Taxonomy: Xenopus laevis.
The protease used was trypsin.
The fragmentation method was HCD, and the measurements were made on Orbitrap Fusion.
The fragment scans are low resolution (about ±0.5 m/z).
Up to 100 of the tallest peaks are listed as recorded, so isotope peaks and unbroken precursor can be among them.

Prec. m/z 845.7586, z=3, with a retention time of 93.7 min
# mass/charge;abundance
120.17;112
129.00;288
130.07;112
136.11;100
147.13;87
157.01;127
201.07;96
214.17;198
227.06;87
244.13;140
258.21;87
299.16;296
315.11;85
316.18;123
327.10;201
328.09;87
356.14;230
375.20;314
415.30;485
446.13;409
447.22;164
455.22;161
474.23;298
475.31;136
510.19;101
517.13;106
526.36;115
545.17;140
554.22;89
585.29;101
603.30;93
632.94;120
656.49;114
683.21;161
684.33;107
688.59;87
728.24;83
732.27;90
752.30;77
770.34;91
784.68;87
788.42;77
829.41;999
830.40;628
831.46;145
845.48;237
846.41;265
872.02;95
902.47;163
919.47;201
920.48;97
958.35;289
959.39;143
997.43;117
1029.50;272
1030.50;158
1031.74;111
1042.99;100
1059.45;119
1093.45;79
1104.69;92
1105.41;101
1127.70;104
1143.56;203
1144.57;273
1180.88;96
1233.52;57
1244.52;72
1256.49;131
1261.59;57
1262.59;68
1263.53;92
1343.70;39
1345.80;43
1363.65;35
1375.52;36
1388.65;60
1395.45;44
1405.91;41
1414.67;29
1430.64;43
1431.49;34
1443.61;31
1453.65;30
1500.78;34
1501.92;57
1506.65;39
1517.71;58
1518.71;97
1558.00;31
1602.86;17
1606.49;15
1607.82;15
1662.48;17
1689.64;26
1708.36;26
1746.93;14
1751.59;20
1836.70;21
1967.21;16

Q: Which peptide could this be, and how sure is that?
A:
* GVGLFPSNFVSSSLNAEPEEVVEK [99%]

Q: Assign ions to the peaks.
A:
m/z 120.17: Imm-F
m/z 129.00: a2 or y1-18
m/z 147.13: y1
m/z 157.01: b2
m/z 214.17: b3
m/z 258.21: y2-18
m/z 299.16: a4
m/z 327.10: b4
m/z 375.20: y3
m/z 415.30: y7^2
m/z 474.23: y4 or b5
m/z 585.29: y5-18
m/z 603.30: y5
m/z 732.27: y6
m/z 829.41: y7
m/z 830.40: y7 13C
m/z 902.47: b18^2 or b9-17
m/z 919.47: b9
m/z 920.48: b9 13C
m/z 1029.50: y9
m/z 1030.50: y9 13C
m/z 1105.41: b11 or y20^2
m/z 1143.56: y10
m/z 1256.49: y11
m/z 1261.59: b13-18
m/z 1262.59: b13-17
m/z 1343.70: y12
m/z 1430.64: y13
m/z 1431.49: y13 13C
m/z 1500.78: y14-17
m/z 1506.65: b15
m/z 1517.71: y14

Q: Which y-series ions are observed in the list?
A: y1, y3, y5, y6, y7, y9, y10, y11, y12, y13 and y14.

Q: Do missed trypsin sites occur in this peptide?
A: There are none.

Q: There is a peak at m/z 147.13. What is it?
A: The peak at m/z 147.13 is y1: the last residue (K), charge 1+.

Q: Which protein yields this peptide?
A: Signal transducing adaptor molecule 2 S homeolog (stam2.S, Q7ZYI7), residues 241 to 264; the same sequence is also encoded elsewhere (other genes: 1).